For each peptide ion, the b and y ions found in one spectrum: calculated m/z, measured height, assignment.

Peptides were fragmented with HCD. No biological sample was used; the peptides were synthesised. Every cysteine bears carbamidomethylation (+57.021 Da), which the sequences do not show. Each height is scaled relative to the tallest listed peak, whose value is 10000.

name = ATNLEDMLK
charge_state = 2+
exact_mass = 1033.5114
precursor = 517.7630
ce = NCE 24
│ MZ │ norm. int. │ assignment │
│ 963.482 │ 600 │ y_8 │
│ 862.434 │ 10000 │ y_7 │
│ 748.391 │ 3601 │ y_6 │
│ 635.307 │ 5098 │ y_5 │
│ 529.262 │ 200 │ b_5 │
│ 506.264 │ 1400 │ y_4 │
│ 482.244 │ 1899 │ y_8^2+ │
│ 431.721 │ 1400 │ y_7^2+ │
│ 400.219 │ 700 │ b_4 │
│ 391.237 │ 600 │ y_3 │
│ 374.699 │ 200 │ y_6^2+ │
│ 287.135 │ 1500 │ b_3 │
│ 260.197 │ 500 │ y_2 │
│ 173.092 │ 4099 │ b_2 │
│ 147.113 │ 900 │ y_1 │
$$$$

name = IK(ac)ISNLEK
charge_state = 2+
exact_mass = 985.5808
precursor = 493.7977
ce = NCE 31
│ MZ │ norm. int. │ assignment │
│ 873.504 │ 4199 │ y_7 │
│ 711.440 │ 200 │ b_6 │
│ 703.398 │ 10000 │ y_6 │
│ 598.356 │ 800 │ b_5 │
│ 590.314 │ 3999 │ y_5 │
│ 503.282 │ 500 │ y_4 │
│ 484.313 │ 200 │ b_4 │
│ 437.256 │ 1300 │ y_7^2+ │
│ 397.281 │ 600 │ b_3 │
│ 389.239 │ 500 │ y_3 │
│ 284.197 │ 4700 │ b_2 │
│ 276.155 │ 800 │ y_2 │
│ 147.113 │ 1200 │ y_1 │
$$$$

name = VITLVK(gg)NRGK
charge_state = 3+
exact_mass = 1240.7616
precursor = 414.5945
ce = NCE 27
│ MZ │ norm. int. │ assignment │
│ 928.569 │ 200 │ y_7 │
│ 815.485 │ 2300 │ y_6 │
│ 716.416 │ 1400 │ y_5 │
│ 571.854 │ 2400 │ y_9^2+ │
│ 515.312 │ 10000 │ y_8^2+ │
│ 474.278 │ 900 │ y_4 │
│ 464.788 │ 1600 │ y_7^2+ │
│ 408.246 │ 1899 │ y_6^2+ │
│ 358.712 │ 400 │ y_5^2+ │
│ 314.207 │ 200 │ b_3 │
│ 213.160 │ 900 │ b_2 │
│ 204.134 │ 100 │ y_2 │
│ 147.113 │ 1100 │ y_1 │
$$$$

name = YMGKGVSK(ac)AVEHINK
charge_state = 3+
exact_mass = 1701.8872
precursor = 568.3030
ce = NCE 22
│ MZ │ norm. int. │ assignment │
│ 964.492 │ 500 │ b_9 │
│ 810.447 │ 1200 │ y_7 │
│ 778.898 │ 1500 │ b_14^2+ │
│ 770.419 │ 2100 │ y_14^2+ │
│ 739.410 │ 1300 │ y_6 │
│ 721.877 │ 900 │ b_13^2+ │
│ 704.899 │ 10000 │ y_13^2+ │
│ 676.388 │ 300 │ y_12^2+ │
│ 665.335 │ 900 │ b_12^2+ │
│ 640.341 │ 1000 │ y_5 │
│ 636.317 │ 200 │ b_6 │
│ 612.341 │ 1300 │ y_11^2+ │
│ 596.805 │ 200 │ b_11^2+ │
│ 534.296 │ 600 │ y_9^2+ │
│ 532.284 │ 600 │ b_10^2+ │
│ 511.299 │ 300 │ y_4 │
│ 482.750 │ 1200 │ b_9^2+ │
│ 447.231 │ 500 │ b_8^2+ │
│ 370.208 │ 200 │ y_6^2+ │
│ 295.111 │ 1000 │ b_2 │
│ 261.156 │ 600 │ y_2 │
│ 147.113 │ 500 │ y_1 │
$$$$

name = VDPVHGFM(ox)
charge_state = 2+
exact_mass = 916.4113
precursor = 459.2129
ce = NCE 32
│ MZ │ norm. int. │ assignment │
│ 818.350 │ 2100 │ y_7 │
│ 703.323 │ 7798 │ y_6 │
│ 606.270 │ 1000 │ y_5 │
│ 507.202 │ 5098 │ y_4 │
│ 370.143 │ 700 │ y_3 │
│ 352.165 │ 6299 │ y_6^2+ │
│ 313.122 │ 700 │ y_2 │
│ 312.155 │ 100 │ b_3 │
│ 215.103 │ 3999 │ b_2 │
│ 166.053 │ 10000 │ y_1 │
$$$$

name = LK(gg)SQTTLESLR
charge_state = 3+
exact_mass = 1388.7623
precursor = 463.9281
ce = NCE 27
│ MZ │ norm. int. │ assignment │
│ 886.499 │ 200 │ b_7 │
│ 819.457 │ 600 │ y_7 │
│ 773.415 │ 1400 │ b_6 │
│ 718.409 │ 2600 │ y_6 │
│ 672.367 │ 800 │ b_5 │
│ 638.846 │ 100 │ y_10^2+ │
│ 617.362 │ 8599 │ y_5 │
│ 571.320 │ 900 │ b_4 │
│ 504.278 │ 10000 │ y_4 │
│ 375.235 │ 3401 │ y_3 │
│ 356.229 │ 500 │ b_2 │
│ 336.687 │ 300 │ b_5^2+ │
│ 309.184 │ 600 │ y_5^2+ │
│ 288.203 │ 400 │ y_2 │
│ 286.164 │ 200 │ b_4^2+ │
│ 175.119 │ 900 │ y_1 │
$$$$

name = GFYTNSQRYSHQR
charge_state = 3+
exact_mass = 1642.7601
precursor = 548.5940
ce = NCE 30
│ MZ │ norm. int. │ assignment │
│ 720.342 │ 10000 │ y_11^2+ │
│ 690.332 │ 100 │ y_5 │
│ 638.811 │ 6099 │ y_10^2+ │
│ 588.287 │ 2200 │ y_9^2+ │
│ 531.265 │ 700 │ y_8^2+ │
│ 527.268 │ 200 │ y_4 │
│ 487.749 │ 200 │ y_7^2+ │
│ 469.208 │ 100 │ b_4 │
│ 440.236 │ 100 │ y_3 │
│ 423.720 │ 100 │ y_6^2+ │
│ 368.160 │ 200 │ b_3 │
│ 205.097 │ 800 │ b_2 │
│ 175.119 │ 400 │ y_1 │
$$$$